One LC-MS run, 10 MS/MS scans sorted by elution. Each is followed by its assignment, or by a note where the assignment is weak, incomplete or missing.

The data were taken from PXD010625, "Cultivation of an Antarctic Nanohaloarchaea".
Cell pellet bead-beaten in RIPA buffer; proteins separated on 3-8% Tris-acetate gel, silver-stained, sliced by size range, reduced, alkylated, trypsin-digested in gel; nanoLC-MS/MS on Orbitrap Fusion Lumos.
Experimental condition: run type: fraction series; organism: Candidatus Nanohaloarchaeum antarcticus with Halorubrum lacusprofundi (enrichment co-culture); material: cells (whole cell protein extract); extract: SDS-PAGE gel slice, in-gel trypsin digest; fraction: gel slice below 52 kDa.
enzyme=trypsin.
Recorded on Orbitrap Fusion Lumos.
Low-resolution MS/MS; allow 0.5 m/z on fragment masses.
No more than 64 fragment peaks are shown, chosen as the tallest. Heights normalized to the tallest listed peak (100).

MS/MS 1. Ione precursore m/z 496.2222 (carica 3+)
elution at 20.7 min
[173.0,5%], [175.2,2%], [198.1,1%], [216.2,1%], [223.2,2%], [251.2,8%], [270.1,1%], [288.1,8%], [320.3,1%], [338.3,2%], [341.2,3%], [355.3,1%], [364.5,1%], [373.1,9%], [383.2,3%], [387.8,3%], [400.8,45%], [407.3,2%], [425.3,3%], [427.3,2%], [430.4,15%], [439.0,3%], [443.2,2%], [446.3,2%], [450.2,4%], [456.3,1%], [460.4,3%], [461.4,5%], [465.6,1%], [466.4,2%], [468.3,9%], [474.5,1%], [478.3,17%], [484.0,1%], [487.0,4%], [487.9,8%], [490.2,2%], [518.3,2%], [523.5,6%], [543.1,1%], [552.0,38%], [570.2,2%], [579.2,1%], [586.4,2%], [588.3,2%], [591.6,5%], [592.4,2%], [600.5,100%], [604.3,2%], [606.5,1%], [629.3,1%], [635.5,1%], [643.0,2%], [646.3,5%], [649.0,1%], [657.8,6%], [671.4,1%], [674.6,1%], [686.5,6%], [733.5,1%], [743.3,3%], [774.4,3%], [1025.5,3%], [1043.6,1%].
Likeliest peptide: N(deam)GDPGADDRAAAAER
Estimated probability: 95%
Next best: none
Molecular formula: C57H91N21O26
Peak labels:
mz,ion
173.0,b2
288.1,b3
373.1,y7++
400.8,y12+++
425.3,b5-NH3
430.4,y8++
439.0,y13+++
450.2,b9++
487.9,y9++
523.5,y10++
552.0,y11++
588.3,y6
600.5,y12++
657.8,y13++
686.5,y14++
743.3,b8

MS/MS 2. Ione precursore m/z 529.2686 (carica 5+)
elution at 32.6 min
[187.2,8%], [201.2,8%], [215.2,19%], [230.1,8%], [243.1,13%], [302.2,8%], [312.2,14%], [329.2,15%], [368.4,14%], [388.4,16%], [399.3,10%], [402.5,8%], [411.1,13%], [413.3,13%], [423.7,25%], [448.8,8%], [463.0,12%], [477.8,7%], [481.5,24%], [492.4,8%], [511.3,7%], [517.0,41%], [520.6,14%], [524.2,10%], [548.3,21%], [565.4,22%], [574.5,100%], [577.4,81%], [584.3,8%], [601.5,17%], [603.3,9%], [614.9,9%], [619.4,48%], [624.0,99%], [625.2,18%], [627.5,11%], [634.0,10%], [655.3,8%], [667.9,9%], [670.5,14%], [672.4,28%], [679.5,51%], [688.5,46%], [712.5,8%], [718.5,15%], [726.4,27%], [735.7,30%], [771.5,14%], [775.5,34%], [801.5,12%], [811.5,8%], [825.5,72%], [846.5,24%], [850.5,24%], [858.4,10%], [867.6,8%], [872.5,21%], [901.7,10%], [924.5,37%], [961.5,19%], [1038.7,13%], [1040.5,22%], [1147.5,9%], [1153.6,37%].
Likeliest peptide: IGFEHAAVVNDLEVDADAGVAHVHR as its M+1 isotope
Estimated probability: 99%
Next best: none
Molecular formula: C115H177N35O37
Peak labels:
mz,ion
312.2,y2
388.4,y7++
413.3,b8++
423.7,y8++
463.0,b9++
481.5,y9++
517.0,y10++
548.3,y4
574.5,y11++
577.4,b11++
584.3,b5
614.9,y12-H2O++
619.4,y5
624.0,y12++
634.0,b12++
655.3,b6
679.5,y13-H2O++
688.5,y13++
718.5,y6
726.4,b7
775.5,y7
825.5,b8
846.5,y8
850.5,y16-H2O++
924.5,b9
961.5,y9
1038.7,b21-H2O++ or b10
1147.5,y11
1153.6,b11

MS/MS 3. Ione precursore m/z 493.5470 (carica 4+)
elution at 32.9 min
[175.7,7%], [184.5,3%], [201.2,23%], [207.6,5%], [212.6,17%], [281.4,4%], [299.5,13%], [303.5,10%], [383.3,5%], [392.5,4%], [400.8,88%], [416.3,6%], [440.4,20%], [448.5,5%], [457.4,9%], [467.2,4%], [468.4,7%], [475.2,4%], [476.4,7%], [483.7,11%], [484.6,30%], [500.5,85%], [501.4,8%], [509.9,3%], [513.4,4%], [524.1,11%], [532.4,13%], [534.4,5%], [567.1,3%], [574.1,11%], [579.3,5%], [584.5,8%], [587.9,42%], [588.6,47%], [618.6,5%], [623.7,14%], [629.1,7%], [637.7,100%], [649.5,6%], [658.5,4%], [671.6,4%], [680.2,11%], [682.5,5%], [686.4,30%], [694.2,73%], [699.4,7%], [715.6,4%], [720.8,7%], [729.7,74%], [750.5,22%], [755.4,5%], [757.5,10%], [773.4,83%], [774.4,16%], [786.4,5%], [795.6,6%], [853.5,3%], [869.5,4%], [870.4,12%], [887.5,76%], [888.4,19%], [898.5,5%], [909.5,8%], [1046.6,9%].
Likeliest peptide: LLRDLAINHQVLALPAGR as its M+1 isotope
Estimated probability: 99%
Next best: none
Molecular formula: C88H152N28O23
Peak labels:
mz,ion
383.3,b3
513.4,y5
524.1,b9++
584.5,y6
587.9,b10++
588.6,y11++
637.7,b11++
680.2,y13++ or y7-NH3
682.5,b6
694.2,b12++
729.7,b13++
795.6,b7
870.4,b16++
898.5,b17++
909.5,b8
1046.6,b9

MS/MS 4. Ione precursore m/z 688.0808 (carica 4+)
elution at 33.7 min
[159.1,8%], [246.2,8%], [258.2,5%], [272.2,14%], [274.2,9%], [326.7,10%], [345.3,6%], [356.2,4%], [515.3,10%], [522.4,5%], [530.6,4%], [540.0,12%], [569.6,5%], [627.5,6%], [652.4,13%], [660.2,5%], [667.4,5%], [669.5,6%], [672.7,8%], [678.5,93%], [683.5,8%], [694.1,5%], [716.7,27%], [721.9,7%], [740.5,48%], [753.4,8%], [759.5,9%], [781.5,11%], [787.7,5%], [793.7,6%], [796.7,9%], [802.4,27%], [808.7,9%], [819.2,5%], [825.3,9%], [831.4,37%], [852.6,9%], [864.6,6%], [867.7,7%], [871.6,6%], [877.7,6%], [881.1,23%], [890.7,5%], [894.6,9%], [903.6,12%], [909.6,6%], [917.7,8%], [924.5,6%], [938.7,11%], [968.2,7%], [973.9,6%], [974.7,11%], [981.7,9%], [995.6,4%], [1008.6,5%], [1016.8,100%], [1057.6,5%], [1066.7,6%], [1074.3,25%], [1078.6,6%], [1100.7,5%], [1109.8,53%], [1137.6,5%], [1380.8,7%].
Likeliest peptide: TGVSWADPEASRLGTYYLEHGGEPR as its M+1 isotope
Estimated probability: 99%
Next best: none
Molecular formula: C121H178N34O40
Peak labels:
mz,ion
258.2,b3
272.2,y2
326.7,y6++
345.3,b4
515.3,y5
652.4,y6
683.5,p-H2O++++
716.7,y19+++
740.5,y20+++
781.5,y7
802.4,y21+++
831.4,y22+++
894.6,y8
903.6,y16++
968.2,y17++
1016.8,y18++
1057.6,y9
1074.3,y19++
1100.7,y20-H2O++
1109.8,y20++

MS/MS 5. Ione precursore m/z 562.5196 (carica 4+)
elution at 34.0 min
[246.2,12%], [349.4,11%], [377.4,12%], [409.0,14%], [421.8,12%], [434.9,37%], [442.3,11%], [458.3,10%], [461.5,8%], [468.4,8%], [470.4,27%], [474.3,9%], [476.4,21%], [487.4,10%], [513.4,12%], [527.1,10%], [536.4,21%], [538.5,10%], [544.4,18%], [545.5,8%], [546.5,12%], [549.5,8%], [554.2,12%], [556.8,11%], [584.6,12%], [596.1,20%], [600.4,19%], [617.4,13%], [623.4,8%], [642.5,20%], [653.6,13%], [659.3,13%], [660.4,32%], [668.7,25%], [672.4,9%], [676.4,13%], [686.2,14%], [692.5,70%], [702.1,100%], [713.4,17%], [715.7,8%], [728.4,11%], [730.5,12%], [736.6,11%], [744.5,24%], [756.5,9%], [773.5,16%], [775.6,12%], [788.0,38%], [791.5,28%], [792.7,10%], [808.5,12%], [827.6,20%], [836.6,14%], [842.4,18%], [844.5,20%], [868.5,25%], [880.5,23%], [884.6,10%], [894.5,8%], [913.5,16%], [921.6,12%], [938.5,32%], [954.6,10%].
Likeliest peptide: GDASRLPFPDDHFDTVVAMR as its M+1 isotope
Estimated probability: 90%
Next best: none
Molecular formula: C98H148N28O31S
Peak labels:
mz,ion
349.4,b7++
377.4,y3
458.3,y4-H2O
476.4,y4
487.4,b5
538.5,y9++
596.1,y10++
600.4,b6
653.6,y11++
676.4,y6
692.5,y18+++
702.1,y12++
728.4,b13++
773.5,y7-H2O
775.6,y13++
791.5,y7
792.7,y7 13C
836.6,b15++
844.5,b8
880.5,y15++
921.6,y8-NH3
938.5,y8

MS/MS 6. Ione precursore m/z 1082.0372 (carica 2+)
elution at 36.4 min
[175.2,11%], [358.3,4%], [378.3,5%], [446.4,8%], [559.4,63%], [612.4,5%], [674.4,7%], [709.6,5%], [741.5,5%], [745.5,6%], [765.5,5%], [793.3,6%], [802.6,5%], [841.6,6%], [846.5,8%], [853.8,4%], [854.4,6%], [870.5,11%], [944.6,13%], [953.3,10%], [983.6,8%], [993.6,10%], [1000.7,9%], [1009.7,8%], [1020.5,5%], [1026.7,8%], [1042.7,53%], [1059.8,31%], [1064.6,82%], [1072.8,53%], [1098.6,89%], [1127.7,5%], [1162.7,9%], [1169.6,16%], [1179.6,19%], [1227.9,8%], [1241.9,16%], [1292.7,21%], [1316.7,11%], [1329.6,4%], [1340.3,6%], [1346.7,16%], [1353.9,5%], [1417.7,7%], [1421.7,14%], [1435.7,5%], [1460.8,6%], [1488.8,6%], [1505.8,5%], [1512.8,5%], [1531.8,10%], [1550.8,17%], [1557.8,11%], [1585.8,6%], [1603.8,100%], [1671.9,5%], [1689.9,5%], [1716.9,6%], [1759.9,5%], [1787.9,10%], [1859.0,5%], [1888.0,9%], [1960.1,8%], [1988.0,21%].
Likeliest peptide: GSLPTREELDAFTADLAAER as its M+1 isotope
Estimated probability: 99%
Next best: none
Molecular formula: C92H148N26O34
Peak labels:
mz,ion
175.2,y1
358.3,y3-NH3
446.4,y4
559.4,y5
612.4,b6
674.4,y6
709.6,b13++
741.5,b7
745.5,y7
802.6,b15++
846.5,y8
870.5,b8
953.3,y17++
983.6,b9
993.6,y9
1000.7,y18-H2O++
1009.7,y18++
1064.6,y10
1072.8,p-H2O++
1098.6,b10
1169.6,b11
1179.6,y11
1292.7,y12
1316.7,b12
1417.7,b13
1421.7,y13
1460.8,a14
1488.8,b14
1550.8,y14
1585.8,b15-H2O
1603.8,b15
1689.9,y15-NH3
1716.9,b16
1759.9,a17
1787.9,b17
1859.0,b18
1888.0,y17-NH3
1960.1,a19
1988.0,b19

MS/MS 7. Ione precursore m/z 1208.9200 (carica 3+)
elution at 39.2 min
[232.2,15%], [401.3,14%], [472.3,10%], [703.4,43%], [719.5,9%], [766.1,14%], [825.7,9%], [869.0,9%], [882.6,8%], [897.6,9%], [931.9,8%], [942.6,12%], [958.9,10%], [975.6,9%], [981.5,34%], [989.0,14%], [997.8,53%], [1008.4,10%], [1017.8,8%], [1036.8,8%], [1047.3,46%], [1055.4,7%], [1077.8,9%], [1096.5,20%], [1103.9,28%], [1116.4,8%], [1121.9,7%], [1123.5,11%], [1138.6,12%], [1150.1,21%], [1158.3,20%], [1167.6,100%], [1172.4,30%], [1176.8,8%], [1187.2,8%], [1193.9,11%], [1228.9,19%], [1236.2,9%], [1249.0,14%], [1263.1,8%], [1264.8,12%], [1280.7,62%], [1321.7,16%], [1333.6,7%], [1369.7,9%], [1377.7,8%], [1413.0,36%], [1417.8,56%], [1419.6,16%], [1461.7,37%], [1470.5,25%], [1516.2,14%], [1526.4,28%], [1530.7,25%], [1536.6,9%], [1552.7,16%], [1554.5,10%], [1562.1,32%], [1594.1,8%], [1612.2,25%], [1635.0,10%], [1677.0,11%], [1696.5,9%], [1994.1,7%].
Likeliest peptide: TAVEVALDAAADRHDVETEVLHLADYDLATADGR as its M+2 isotope
Estimated probability: 90%
Next best: none
Molecular formula: C154H244N44O57
Peak labels:
mz,ion
232.2,y2
401.3,b4
472.3,a5
703.4,y7
766.1,y14++
882.6,b17++
981.5,y9
997.8,b19++
1047.3,b20++
1096.5,y10
1103.9,b21++
1167.6,y11
1172.4,b22++
1228.9,b23++
1249.0,y22++
1280.7,y12
1321.7,b25++
1413.0,y26++
1417.8,y13
1470.5,y27++
1530.7,y14
1552.7,b29++
1562.1,y29++
1612.2,y30++
1635.0,b16
1696.5,b32++
1994.1,b19

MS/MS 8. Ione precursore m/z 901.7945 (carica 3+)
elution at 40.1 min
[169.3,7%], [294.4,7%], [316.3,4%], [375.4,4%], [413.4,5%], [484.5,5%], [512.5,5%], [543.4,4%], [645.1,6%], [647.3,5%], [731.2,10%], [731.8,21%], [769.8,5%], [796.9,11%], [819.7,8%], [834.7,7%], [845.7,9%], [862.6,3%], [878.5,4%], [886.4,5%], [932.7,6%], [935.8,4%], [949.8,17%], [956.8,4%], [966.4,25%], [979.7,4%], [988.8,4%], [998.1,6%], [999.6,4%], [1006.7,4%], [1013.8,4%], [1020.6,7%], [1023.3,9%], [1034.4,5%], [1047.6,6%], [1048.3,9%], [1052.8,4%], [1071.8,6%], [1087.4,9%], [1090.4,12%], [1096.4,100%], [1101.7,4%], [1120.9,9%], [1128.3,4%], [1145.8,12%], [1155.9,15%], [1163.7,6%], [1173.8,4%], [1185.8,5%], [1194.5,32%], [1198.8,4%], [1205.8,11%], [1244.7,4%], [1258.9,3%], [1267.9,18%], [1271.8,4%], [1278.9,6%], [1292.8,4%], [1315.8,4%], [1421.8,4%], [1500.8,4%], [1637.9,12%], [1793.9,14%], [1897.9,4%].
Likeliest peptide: APFPVPYHGVSEEEALRGLEMVFK as its M+1 isotope
Estimated probability: 99%
Next best: none
Molecular formula: C125H188N30O35S
Peak labels:
mz,ion
169.3,b2
294.4,y2
316.3,b3
375.4,y3-H2O
413.4,b4
512.5,b5
731.2,y19+++
819.7,y14++
845.7,y22+++
862.6,b16++
966.4,y17++ or b9
979.7,y8
1087.4,y19-H2O++
1090.4,b20++
1096.4,y19++
1145.8,y20++
1155.9,b21++
1163.7,y10
1194.5,y21++
1258.9,y22-H2O++
1267.9,y22++
1278.9,b23++
1292.8,y11
1421.8,y12
1637.9,y14
1793.9,y16

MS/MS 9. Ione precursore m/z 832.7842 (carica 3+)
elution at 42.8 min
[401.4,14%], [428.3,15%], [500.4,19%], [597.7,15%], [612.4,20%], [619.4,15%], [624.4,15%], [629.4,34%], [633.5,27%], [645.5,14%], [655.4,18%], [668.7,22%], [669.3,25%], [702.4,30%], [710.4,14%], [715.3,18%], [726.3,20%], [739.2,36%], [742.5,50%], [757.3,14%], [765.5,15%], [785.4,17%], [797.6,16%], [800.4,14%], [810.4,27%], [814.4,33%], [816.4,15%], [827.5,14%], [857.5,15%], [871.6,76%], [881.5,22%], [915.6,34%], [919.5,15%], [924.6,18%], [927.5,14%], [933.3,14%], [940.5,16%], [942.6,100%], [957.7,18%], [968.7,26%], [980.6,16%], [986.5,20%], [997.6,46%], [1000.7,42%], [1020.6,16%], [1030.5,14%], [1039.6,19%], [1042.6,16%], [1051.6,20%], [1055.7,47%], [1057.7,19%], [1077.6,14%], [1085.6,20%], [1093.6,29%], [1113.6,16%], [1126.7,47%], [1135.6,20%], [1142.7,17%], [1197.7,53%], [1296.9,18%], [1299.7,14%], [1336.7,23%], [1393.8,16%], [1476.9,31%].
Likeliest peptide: unidentified

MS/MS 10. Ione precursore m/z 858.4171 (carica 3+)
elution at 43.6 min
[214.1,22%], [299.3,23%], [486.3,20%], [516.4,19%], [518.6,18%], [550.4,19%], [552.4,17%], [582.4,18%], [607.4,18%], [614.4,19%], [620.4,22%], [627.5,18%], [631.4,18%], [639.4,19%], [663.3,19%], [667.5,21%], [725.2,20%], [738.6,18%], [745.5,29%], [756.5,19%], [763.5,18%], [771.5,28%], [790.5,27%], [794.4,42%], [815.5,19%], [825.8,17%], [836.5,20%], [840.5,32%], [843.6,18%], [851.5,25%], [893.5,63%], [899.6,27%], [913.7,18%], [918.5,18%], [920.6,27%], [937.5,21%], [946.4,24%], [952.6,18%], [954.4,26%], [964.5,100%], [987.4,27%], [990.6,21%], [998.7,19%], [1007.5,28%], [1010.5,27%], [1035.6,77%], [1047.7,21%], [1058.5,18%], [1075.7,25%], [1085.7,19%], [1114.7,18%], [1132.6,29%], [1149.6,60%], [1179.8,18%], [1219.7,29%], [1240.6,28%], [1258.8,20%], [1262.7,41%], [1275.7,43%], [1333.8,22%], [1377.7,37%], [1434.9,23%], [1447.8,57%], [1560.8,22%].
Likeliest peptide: GAM(ox)AEYGGTGVQTALNAAVYDLLDR as its M+1 isotope
Estimated probability: 99%
Next best: none
Molecular formula: C110H174N30O39S
Peak labels:
mz,ion
516.4,y4
518.6,y9++
620.4,b13++
631.4,y5
639.4,b6
667.5,y12++
794.4,y6
840.5,b18++
893.5,y7
964.5,y8
1010.5,b11
1035.6,y9
1085.7,b22++
1132.6,y10-NH3
1149.6,y10
1262.7,y11
1333.8,y12
1434.9,y13